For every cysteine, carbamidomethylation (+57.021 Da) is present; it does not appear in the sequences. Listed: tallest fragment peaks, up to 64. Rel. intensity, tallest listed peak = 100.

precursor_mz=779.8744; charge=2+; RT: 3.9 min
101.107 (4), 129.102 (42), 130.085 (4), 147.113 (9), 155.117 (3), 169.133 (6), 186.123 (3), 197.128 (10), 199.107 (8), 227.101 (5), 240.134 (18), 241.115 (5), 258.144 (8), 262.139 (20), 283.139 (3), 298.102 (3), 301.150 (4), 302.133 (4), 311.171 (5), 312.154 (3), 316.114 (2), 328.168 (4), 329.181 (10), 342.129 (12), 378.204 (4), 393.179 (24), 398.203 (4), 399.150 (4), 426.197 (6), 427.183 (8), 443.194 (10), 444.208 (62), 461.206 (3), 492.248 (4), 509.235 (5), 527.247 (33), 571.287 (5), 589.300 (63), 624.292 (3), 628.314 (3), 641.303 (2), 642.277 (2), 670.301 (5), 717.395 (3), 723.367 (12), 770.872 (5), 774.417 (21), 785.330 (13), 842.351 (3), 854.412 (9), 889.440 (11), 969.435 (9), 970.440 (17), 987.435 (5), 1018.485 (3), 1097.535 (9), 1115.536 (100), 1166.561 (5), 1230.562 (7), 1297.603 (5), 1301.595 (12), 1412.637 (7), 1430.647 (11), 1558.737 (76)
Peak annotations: 147.11 y1 +K, 262.14 y2 +D, 393.18 y3 +M, 492.25 y4 +V, 589.30 y5 +P, 717.40 y6 +K, 774.42 y7 +G, 889.44 y8 +D, 1018.49 y9 +E, 1115.54 y10 +P, 1230.56 y11 +D, 1301.60 y12 +A, 1430.65 y13 +E, 258.14 b2 +KE, 329.18 b3 +A, 444.21 b4 +D, 670.30 b6 +PE, 785.33 b7 +D, 842.35 b8 +G, 970.44 b9 +K, 1166.56 b11 +PV, 1297.60 b12 +M, 1412.64 b13 +D, 129.10 y1-H2O, 130.09 y1-NH3, 571.29 y5-H2O, 1097.54 y10-H2O, 240.13 b2-H2O, 241.12 b2-NH3, 311.17 b3-H2O, 312.15 b3-NH3, 426.20 b4-H2O, 427.18 b4-NH3, 101.11 a1, 770.87 p-H2O²⁺, 1558.74 p, 169.13 internal-PV-CO, 186.12 internal-GK, 197.13 internal-PV, 199.11 internal-PE-CO, 227.10 internal-PE, 298.10 internal-EAD-H2O, 301.15 internal-DGK, 316.11 internal-EAD, 328.17 internal-PVM, 342.13 internal-DPE, 398.20 internal-DGKP, 399.15 internal-PEDG, 443.19 internal-PVMD, 527.25 internal-PEDGK, 624.29 internal-PEDGKP
Putative peptide: KEADPEDGKPVMDK
Confidence: confident, 99%
Modifications: none
Formula: C65H107N17O25S
Theoretical neutral mass: 1557.7345 Da
Precursor error: -0.1 ppm
Observed mass: 1557.734 Da

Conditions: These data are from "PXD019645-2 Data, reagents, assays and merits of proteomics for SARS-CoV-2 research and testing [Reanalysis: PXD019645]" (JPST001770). Protein digestion was performed with trypsin. For these measurements the instrument was Orbitrap Fusion Lumos.